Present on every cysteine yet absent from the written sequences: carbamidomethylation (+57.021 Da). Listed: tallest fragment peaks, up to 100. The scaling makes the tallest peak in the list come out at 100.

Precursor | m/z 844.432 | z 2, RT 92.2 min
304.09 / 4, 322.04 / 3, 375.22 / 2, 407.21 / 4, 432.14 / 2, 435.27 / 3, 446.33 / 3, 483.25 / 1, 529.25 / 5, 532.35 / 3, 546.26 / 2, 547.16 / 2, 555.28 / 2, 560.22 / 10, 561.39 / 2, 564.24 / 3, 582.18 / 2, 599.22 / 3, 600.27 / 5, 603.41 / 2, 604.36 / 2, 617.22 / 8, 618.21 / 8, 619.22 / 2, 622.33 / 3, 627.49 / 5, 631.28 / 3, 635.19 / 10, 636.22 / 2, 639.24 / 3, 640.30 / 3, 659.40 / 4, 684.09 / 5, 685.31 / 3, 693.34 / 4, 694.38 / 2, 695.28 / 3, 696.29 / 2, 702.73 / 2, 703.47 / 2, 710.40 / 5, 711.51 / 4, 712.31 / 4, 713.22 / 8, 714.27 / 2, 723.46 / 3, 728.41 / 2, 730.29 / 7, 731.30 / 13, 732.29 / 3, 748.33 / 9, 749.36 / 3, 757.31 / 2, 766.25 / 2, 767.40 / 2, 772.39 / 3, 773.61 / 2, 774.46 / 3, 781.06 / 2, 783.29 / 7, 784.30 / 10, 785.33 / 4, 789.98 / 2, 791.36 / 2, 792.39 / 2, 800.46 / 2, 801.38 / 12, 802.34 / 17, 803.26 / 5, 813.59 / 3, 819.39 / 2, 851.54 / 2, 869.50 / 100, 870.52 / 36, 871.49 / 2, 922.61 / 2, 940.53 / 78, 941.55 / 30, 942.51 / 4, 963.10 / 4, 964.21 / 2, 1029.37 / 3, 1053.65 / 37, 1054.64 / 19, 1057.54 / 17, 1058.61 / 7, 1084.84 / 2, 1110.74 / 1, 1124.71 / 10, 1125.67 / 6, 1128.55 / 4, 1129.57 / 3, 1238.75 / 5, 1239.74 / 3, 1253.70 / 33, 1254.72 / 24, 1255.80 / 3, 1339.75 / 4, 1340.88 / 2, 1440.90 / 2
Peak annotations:
- 375.22: y3 +LDK
- 446.33: y4 +A
- 560.22: y5 +N
- 659.40: y6 +V
- 772.39: y7 +L
- 869.50: y8 +P
- 435.27: y8++
- 940.53: y9 +A
- 1053.65: y10 +L
- 1124.71: y11 +A
- 1238.75: y12 +N
- 1339.75: y13 +T
- 564.24: b5
- 635.19: b6 +A
- 748.33: b7 +L
- 819.39: b8 +A
- 1128.55: b11 +PLV
- 851.54: y8-H2O
- 922.61: y9-H2O
- 432.14: b4-H2O
- 547.16: b5-NH3
- 617.22: b6-H2O
- 730.29: b7-H2O
- 731.30: b7-NH3
- 801.38: b8-H2O
- 802.34: b8-NH3
- 791.36: a8
- 561.39: y5 iso1
- 636.22: b6 iso1
- 732.29: b7-NH3 iso1
- 749.36: b7 iso1
- 803.26: b8-NH3 iso1
- 870.52: y8 iso1
- 941.55: y9 iso1
- 1054.64: y10 iso1
- 1125.67: y11 iso1
- 1129.57: b11 iso1
- 1239.74: y12 iso1
- 1340.88: y13 iso1
Sequence: SCTTNALAPLVNALDK
P(correct): 0.90
Mods: only the fixed ones
Monoisotopic mass: 1686.8611 Da
Explained intensity: 64%
Bond coverage: 11 of 15
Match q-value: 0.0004
Measured neutral mass: 1686.849 Da

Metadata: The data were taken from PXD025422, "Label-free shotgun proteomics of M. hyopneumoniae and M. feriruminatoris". The study's record names Mesomycoplasma hyopneumoniae 232 and Mycoplasma feriruminatoris. Conditions of this sample: strain: 232; material: cells; medium: Hayflick medium without glucose with 0.5% sodium pyruvate; time: 48 h growth. Proteins were digested with trypsin. Instrument and fragmentation method: LTQ Orbitrap Velos, CID. Fragment tolerance: 0.5 m/z.